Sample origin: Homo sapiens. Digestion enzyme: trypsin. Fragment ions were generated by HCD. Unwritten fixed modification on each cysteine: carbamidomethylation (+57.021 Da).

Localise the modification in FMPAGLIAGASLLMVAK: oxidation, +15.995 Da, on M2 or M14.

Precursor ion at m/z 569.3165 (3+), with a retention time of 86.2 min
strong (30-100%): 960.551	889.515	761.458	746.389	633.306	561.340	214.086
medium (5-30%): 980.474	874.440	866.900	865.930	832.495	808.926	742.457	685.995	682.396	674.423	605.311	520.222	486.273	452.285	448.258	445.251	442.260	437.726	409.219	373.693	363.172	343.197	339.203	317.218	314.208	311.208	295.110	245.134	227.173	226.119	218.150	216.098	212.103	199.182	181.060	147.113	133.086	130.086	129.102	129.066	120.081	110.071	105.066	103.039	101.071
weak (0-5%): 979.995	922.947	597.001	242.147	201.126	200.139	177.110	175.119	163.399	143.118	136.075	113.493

The modification resides on M2; written in full, FM(ox)PAGLIAGASLLMVAK. M2 accounts for b6+ at 633.306, y7+ at 761.458 and y9+ at 889.515, which M14 cannot do.

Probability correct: 99%
Explained peaks: y1+ 147.113 | y2+ 218.150 | y3+ 317.218 | y4+ 448.258 | y5+ 561.340 | y6+ 674.423 | y7+ 761.458 | y8+ 832.495 | y9+ 889.515 | y10+ 960.551 | b2+ 295.110 | b5+ 520.222 | b6+ 633.306 | b7+ 746.389 | b9+ 874.440 | y1-H2O+ 129.102 | y1-NH3+ 130.086 | y2-H2O+ 200.139 | y2-NH3+ 201.126 | a6+ 605.311 | AG-CO internal 101.071 | AG internal 129.066 | LI-CO internal 199.182 | GAS internal 216.098 | PAG internal 226.119 | LI internal 227.173 | SLL internal 314.208 | PAGL internal 339.203 | PAGLI internal 452.285 | imm(F) 120.081